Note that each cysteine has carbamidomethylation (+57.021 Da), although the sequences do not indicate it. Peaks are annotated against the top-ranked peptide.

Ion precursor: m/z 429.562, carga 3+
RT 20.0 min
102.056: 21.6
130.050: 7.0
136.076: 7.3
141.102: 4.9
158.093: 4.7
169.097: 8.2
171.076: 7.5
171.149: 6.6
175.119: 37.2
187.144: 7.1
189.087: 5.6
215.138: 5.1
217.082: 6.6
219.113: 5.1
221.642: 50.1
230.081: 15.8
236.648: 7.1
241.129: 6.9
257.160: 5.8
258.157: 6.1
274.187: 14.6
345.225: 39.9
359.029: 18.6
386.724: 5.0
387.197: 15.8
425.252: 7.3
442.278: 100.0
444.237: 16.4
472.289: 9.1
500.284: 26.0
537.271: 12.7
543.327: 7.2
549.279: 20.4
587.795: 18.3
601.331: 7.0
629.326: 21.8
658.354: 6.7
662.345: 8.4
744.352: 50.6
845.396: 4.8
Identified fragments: imm(E) at 102.056, internal PA-CO at 141.102, y1-NH3 at 158.093, internal PA at 169.097, y1 at 175.119, internal DT-CO at 189.087, internal DT at 217.082, y4++ at 221.642, b2-NH3 at 241.129, y2-NH3 at 257.160, b2 at 258.157, y2 at 274.187, y3 at 345.225, b3 at 387.197, y4-NH3 at 425.252, y4 at 442.278, a4 at 472.289, b4 at 500.284, y5 at 543.327, a5 at 601.331, b5 at 629.326, y6 at 658.354, b6 at 744.352, b7 at 845.396
Best hit: TRELEDTPAVR [firm]
Modifications: none; Elemental formula: C53H91N17O20; Monoisotopic mass: 1285.6626 Da; Intensity explained: 74%; Cleavages seen: 9 of 10; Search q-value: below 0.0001; Protein: Large ribosomal subunit protein uL30 (rpmD, A1B045); Protein positions: 35-45; Species: Paracoccus denitrificans; Neutral mass: 1285.664 Da

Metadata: Source organism: Paracoccus denitrificans PD1222. Experimental condition: strain: PD1222; material: cells; time: mid-exponential phase; extract: SDS lysate, tryptic peptides (SP3). Cleaved with trypsin. The instrument in this experiment was Q Exactive.